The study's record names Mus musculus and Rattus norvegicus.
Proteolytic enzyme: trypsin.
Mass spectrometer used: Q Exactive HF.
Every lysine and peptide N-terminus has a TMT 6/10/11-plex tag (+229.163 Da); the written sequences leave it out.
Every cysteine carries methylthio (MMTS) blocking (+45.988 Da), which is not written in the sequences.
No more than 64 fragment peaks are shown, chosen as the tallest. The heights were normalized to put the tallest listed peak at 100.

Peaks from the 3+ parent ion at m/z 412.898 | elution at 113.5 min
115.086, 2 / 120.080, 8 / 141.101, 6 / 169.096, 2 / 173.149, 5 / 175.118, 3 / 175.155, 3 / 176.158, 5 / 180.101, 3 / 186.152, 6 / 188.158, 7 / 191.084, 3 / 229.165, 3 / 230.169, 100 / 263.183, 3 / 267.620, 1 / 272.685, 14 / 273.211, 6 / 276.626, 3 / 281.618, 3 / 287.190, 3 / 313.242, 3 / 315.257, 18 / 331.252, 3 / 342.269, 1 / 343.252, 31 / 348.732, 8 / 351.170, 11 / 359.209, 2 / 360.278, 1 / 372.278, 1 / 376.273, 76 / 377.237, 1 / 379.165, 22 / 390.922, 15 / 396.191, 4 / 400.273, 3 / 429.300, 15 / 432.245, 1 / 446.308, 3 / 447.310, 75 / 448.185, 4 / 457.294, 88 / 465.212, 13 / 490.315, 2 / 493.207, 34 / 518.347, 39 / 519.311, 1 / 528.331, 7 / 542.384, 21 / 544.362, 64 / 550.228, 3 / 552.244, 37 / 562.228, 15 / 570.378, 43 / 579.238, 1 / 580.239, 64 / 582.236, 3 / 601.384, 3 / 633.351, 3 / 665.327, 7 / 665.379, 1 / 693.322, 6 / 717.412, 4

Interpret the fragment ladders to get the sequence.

The neutral mass calculated from the precursor m/z 412.898 and charge 3+ is 1235.672 Da.

The y series goes from the C-terminus, and its starting value is water plus a proton (19.018):
y1 376.273: +357.255 = K(+229.16)
y2 447.310: +71.037 = A
y3 544.362: +97.052 = P
Step from the final y ion to the whole peptide (MH+): 692.32 = an unassigned stretch

For the b series, read from the N-terminus and start from a proton (1.007):
b1 379.165: +378.158 = C(+45.99) with the terminal +229.16
b2 493.207: +114.042 = N
b3 580.239: +87.032 = S
b4 693.322: +113.083 = L/I
Subtracting water and the last b ion from MH+: 525.35 = an unassigned stretch

The spectrum is assigned to CNSLPAK, calculated mass 1235.677 Da. The ladders do not distinguish L from I.

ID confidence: almost certain
Ions assigned: 141.101 = internal PA-CO | 169.096 = internal PA | 230.169 = cleaved tag | 272.685 = y3²⁺ | 351.170 = a1 | 376.273 = y1 | 379.165 = b1 | 429.300 = y2-H2O | 447.310 = y2 | 465.212 = a2 | 493.207 = b2 | 544.362 = y3 | 552.244 = a3 | 562.228 = b3-H2O | 580.239 = b3 | 665.327 = a4 | 693.322 = b4